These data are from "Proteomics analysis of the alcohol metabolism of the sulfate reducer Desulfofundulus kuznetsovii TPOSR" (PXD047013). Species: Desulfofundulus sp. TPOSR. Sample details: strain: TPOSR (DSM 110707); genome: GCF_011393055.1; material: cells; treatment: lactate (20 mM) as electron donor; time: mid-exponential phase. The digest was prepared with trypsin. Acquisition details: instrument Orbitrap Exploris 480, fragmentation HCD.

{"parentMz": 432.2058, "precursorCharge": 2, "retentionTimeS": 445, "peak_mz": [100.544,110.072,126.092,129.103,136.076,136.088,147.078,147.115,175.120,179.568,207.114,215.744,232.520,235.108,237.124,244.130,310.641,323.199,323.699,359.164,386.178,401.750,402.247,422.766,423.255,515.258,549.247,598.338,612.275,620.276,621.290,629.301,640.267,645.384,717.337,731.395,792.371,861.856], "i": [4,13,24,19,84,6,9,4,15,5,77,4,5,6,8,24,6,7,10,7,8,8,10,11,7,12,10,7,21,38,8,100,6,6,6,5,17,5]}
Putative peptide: AYNRDPQ
ID confidence: 95%
Close rivals: none
Formula: C36H54N12O13 | Precursor error: +4.3 ppm | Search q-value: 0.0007 | Peptide ends: one end was not made by the enzyme
Interpreted peaks: 136.08 -> immonium Y | 147.08 -> y1 | 207.11 -> a2 | 235.11 -> b2 | 244.13 -> y2 | 310.64 -> b5^2 | 359.16 -> b6^2 | 386.18 -> NRD internal | 515.26 -> y4 | 549.25 -> YNRD internal | 612.28 -> y5-NH3 | 620.28 -> b5 | 629.30 -> y5 | 717.34 -> b6 | 792.37 -> y6